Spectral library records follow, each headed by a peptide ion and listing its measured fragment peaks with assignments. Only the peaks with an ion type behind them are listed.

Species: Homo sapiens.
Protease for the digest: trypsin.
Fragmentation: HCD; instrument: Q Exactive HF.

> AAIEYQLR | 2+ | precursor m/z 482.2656
84.045 5 immonium E-H2O
86.097 100 immonium L/I
101.072 6 immonium Q
102.056 2 immonium E
115.087 19 a2
136.076 18 immonium Y
143.082 16 b2
157.133 9 int(AI-CO)
175.119 14 y1
185.129 3 int(AI)
215.140 11 int(IE-CO)
243.135 9 int(IE)
256.166 2 b3
288.201 4 y2
416.261 3 y3
579.327 25 y4
690.360 2 y5-H2O
708.368 35 y5
821.455 12 y6
Confidence: confident, 99%

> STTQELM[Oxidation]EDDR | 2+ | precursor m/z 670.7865
101.072 47 immonium Q
161.092 71 a2
171.076 56 b2-H2O
175.119 100 y1
189.087 60 b2
272.124 61 b3-H2O
290.146 100 y2
341.146 11 int(TQE-H2O)
359.157 16 int(TQE)
405.176 11 y3
534.215 58 y4
617.253 48 y5-CH4SO
681.250 64 y5
730.331 78 y6-CH4SO
794.342 67 y6
859.383 93 y7-CH4SO
923.376 85 y7
987.442 51 y8-CH4SO
1051.433 30 b9
1152.483 13 y9
Confidence: confident, 99%

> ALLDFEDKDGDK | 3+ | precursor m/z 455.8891
102.055 8 immonium E
120.081 55 immonium F
129.102 31 y1-H2O
130.086 10 y1-NH3
147.113 20 y1
157.134 100 a2
185.128 24 b2
201.123 20 int(LD-CO)
229.118 10 int(LD)
235.107 26 int(DF-CO)
263.100 9 int(DF)
319.161 11 y3
477.216 9 y8++
534.727 11 y9++
601.272 7 b11-H2O++
677.309 27 y6
806.352 20 y7
953.419 8 y8
1068.445 11 y9
Confidence: confident, 99%